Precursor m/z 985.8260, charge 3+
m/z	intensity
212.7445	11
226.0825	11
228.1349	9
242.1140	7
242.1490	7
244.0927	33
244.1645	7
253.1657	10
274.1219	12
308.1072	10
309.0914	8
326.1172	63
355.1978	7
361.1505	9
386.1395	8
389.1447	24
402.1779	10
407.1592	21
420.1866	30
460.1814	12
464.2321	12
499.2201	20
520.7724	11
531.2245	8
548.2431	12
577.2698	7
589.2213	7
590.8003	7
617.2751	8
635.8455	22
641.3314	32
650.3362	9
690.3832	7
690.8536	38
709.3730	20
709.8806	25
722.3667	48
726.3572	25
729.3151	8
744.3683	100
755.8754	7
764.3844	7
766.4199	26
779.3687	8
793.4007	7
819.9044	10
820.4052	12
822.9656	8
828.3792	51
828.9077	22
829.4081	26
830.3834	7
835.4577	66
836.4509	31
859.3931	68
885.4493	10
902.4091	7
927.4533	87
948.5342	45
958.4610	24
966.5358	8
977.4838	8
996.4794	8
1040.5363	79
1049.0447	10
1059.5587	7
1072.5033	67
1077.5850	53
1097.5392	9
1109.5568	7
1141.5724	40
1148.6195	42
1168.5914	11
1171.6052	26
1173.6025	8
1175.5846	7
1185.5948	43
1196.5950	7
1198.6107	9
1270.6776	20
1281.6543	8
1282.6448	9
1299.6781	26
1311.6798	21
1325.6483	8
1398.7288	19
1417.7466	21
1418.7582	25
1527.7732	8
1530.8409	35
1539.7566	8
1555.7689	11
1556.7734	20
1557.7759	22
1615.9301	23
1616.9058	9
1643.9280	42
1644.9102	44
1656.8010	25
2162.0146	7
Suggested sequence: REEEANVVLTGTVEEILNVDPVQHTY via the M+1 peak, very likely
Modifications: none | Molecular formula: C128H204N34O46 | Calculated monoisotopic mass: 2953.4669 Da | Share of listed intensity explained: 48% | Bond coverage: 17 of 25 | Observed mass: 2954.456 Da (M+1 peak) | Residues the ladder does not order: R1-N6, P21-V22, H24-Y26
Peak annotations:
m/z 228.1349: LN internal
m/z 402.1779: y3-H2O
m/z 420.1866: y3
m/z 464.2321: b8++
m/z 520.7724: b9++
m/z 531.2245: y4-NH3
m/z 548.2431: y4
m/z 590.8003: b11-H2O++
m/z 641.3314: b12-H2O++
m/z 650.3362: b12++
m/z 690.8536: b13-H2O++
m/z 726.3572: y6-H2O
m/z 729.3151: b6
m/z 744.3683: y6
m/z 755.8754: b14-NH3++
m/z 764.3844: b14++
m/z 819.9044: b15-H2O++
m/z 820.4052: b15-NH3++
m/z 828.3792: b7
m/z 828.9077: b15++
m/z 829.4081: b15++ isotope
m/z 859.3931: y7
m/z 885.4493: b16++
m/z 927.4533: b8
m/z 958.4610: y8
m/z 1040.5363: b9
m/z 1072.5033: y9
m/z 1097.5392: b20-NH3++
m/z 1141.5724: b10
m/z 1185.5948: y10
m/z 1198.6107: b11
m/z 1281.6543: b12-H2O
m/z 1282.6448: b12-NH3
m/z 1299.6781: b12
m/z 1398.7288: b13
m/z 1527.7732: b14
m/z 1539.7566: y13-NH3
m/z 1556.7734: y13
m/z 1557.7759: y13 isotope
m/z 1656.8010: b15

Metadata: The sample derives from Homo sapiens. Peptides were fragmented with HCD.